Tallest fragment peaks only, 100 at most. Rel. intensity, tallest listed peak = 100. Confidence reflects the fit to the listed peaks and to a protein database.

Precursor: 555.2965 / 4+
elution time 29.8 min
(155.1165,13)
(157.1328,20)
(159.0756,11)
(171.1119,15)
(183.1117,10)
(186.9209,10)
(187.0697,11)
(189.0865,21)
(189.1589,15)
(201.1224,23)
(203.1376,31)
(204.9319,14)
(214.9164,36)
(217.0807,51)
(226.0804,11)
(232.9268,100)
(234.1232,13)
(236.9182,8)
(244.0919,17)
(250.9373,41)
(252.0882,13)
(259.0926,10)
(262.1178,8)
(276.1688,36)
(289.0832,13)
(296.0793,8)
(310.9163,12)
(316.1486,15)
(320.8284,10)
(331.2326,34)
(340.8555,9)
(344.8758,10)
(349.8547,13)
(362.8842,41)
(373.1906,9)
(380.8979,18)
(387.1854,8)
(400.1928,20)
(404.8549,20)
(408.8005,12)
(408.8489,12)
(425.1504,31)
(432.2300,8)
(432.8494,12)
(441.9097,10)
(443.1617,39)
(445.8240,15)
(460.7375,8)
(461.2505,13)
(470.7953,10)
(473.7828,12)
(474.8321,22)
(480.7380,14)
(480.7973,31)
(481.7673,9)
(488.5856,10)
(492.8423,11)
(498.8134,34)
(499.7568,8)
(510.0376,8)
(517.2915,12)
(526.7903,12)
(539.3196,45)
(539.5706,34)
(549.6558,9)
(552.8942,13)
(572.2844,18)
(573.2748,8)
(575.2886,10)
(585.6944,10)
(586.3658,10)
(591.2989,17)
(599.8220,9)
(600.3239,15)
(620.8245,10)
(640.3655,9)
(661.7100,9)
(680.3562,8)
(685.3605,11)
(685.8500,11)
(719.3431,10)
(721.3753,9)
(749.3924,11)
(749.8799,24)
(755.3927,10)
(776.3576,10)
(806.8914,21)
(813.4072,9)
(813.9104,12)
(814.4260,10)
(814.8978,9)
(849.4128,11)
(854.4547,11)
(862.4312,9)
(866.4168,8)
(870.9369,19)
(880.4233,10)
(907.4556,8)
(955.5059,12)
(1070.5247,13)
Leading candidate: unknown
Observed mass: 2217.157 Da

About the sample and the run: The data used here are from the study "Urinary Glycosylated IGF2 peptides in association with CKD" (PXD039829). Taxon: Homo sapiens. Sample conditions: material: urine; method: CE-MS/MS, Orbitrap Velos, positive mode, HCD. No protease was used to prepare these peptides.